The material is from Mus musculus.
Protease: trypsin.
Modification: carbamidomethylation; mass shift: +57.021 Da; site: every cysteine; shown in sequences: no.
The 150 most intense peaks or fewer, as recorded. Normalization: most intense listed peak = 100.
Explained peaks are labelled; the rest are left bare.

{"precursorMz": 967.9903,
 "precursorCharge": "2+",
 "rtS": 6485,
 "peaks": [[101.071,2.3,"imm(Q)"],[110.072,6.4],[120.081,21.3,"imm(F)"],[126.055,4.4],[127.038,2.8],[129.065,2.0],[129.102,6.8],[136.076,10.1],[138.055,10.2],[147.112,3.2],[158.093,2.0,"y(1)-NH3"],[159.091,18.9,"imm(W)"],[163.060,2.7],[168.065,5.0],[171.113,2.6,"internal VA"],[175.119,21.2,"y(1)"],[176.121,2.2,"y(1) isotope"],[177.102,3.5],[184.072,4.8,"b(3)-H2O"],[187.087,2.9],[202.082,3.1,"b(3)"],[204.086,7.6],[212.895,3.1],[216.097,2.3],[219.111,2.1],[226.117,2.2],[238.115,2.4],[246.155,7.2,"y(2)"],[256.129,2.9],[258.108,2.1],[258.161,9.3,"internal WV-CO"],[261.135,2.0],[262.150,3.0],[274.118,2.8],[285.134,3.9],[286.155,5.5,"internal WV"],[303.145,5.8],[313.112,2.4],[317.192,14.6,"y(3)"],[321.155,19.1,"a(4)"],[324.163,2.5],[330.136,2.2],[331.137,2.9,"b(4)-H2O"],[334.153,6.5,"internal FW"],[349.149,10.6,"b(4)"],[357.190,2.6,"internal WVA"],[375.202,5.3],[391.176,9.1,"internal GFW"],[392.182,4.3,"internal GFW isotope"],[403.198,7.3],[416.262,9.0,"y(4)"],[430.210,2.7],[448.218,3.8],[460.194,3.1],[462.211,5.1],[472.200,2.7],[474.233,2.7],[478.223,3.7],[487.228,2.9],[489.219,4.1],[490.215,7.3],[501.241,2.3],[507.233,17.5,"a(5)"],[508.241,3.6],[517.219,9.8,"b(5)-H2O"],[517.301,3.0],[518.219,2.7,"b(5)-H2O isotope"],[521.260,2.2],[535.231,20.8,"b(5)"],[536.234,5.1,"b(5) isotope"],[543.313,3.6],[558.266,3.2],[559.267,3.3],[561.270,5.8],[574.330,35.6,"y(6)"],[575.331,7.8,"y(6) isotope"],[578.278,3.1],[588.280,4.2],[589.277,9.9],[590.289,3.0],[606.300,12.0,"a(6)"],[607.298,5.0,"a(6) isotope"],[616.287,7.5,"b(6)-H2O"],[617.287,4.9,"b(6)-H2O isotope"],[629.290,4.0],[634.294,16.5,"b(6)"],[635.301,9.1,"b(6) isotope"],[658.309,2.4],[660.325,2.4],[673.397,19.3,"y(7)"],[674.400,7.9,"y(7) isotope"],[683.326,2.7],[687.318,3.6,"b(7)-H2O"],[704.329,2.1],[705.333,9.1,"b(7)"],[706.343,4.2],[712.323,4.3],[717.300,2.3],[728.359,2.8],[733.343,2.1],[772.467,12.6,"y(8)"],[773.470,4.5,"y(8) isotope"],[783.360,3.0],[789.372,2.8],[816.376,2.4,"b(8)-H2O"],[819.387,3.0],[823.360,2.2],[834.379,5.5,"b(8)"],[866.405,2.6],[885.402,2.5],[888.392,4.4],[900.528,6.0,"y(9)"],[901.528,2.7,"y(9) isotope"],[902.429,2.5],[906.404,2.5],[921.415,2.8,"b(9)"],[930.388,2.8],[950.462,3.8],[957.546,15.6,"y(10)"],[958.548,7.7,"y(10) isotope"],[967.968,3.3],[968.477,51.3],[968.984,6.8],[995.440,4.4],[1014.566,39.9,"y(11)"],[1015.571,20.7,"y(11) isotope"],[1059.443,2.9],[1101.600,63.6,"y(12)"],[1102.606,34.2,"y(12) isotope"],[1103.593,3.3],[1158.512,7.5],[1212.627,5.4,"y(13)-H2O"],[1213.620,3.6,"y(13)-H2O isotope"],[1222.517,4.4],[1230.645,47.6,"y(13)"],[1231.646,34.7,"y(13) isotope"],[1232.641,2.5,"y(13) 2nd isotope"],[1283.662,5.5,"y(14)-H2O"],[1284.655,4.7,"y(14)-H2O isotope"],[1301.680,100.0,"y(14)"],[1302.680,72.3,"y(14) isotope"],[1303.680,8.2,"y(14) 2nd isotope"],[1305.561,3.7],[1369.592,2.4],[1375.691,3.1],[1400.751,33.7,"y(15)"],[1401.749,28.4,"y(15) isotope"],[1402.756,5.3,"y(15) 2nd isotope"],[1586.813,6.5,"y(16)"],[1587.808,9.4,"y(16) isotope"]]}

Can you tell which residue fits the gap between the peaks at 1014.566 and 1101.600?
Delta = 87.034; match: serine (S) (residue mass 87.032).

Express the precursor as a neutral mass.
1933.966 Da. Working: subtract the proton mass 1.00728 from the m/z, then multiply by 2.

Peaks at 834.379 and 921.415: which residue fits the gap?
The residue matching the gap of 87.036 is serine (S), residue mass 87.032.

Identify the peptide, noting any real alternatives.
GSGFWVAESGGQVVGTVAAR
Estimated probability: 0.99

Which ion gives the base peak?
It is y(14) at m/z 1301.680: the last 14 residues (AESGGQVVGTVAAR), charge 1+.